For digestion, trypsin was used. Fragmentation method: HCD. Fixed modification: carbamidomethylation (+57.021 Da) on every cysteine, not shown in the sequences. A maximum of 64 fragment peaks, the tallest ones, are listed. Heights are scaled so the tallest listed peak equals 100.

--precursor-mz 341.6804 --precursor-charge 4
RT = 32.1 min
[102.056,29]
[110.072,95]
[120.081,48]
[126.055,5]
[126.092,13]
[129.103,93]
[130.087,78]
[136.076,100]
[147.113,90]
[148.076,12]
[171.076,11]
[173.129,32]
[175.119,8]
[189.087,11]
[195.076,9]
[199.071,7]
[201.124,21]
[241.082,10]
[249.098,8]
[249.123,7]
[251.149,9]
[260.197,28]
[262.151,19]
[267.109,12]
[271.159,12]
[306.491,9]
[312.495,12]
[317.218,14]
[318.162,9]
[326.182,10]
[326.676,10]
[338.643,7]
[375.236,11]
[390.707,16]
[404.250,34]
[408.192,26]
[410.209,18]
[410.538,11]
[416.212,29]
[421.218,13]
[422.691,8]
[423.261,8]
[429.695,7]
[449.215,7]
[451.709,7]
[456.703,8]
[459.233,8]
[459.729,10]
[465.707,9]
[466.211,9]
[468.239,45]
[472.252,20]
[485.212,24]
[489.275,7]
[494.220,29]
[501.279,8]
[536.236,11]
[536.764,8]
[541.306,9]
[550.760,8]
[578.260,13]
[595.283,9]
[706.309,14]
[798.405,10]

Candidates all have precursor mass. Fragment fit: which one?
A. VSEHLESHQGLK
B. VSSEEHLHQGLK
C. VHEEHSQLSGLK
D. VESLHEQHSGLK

Chosen: D (VESLHEQHSGLK).

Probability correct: 99%
Interpreted peaks:
102.056	immonium E
110.072	immonium H
129.103	y(1)-H2O
130.087	y(1)-NH3
147.113	y(1)
201.124	a(2)
249.098	int HE-H2O
251.149	int LH
260.197	y(2)
262.151	y(5)-H2O++
267.109	int HE
271.159	y(5)++
312.495	y(8)+++
317.218	y(3)
326.182	y(6)-H2O++
326.676	y(6)-NH3++
390.707	y(7)-H2O++
404.250	y(4)
459.233	y(8)-H2O++
459.729	y(8)-NH3++
468.239	y(8)++
541.306	y(5)
798.405	y(7)